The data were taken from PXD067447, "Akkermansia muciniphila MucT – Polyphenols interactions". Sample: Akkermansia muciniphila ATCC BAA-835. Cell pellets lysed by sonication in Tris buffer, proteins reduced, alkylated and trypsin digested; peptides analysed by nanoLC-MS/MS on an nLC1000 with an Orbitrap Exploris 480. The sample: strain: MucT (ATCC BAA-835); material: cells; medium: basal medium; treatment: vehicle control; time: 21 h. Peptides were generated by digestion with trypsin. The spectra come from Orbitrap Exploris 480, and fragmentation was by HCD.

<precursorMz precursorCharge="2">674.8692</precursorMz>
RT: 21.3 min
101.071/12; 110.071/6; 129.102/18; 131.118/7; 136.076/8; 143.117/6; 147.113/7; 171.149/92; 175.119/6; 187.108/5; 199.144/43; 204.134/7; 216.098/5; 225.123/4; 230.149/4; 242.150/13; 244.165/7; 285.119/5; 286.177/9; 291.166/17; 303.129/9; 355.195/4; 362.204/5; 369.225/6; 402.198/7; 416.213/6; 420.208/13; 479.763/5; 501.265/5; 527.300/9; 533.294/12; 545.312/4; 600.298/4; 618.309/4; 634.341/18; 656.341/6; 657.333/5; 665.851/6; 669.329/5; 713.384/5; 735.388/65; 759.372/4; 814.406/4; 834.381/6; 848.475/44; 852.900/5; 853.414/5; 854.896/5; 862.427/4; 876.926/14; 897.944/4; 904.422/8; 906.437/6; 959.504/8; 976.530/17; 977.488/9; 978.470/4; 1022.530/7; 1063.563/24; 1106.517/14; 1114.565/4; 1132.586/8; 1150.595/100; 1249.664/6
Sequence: VVSSQITTLESGK
Estimated confidence: secure, 99%
Other contenders: -
Modified residues: none; Cleavages seen: 12 of 12; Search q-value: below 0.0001; Source protein: non-specific serine/threonine protein kinase (Amuc_1421, B2UKX1); Organism: Akkermansia muciniphila; Measured neutral mass: 1347.724 Da; Residues the ladder does not order: none
Identified fragments: immonium Q (101.07), y1-H2O+ (129.10), y1+ (147.11), a2+ (171.15), y2-NH3+ (187.11), b2+ (199.14), y2+ (204.13), int SQ (216.10), int QI (242.15), int SSQ-H2O (285.12), b3+ (286.18), y3+ (291.17), int SSQ (303.13), b4-H2O+ (355.20), y4-H2O+ (402.20), int SSQI (416.21), y4+ (420.21), y9-H2O++ (479.76), b5+ (501.27), y5+ (533.29), y6+ (634.34), y7+ (735.39), y8+ (848.48), y9-NH3+ (959.50), y9+ (976.53), y10+ (1063.56), y11-H2O+ (1132.59), y11+ (1150.60), y12+ (1249.66)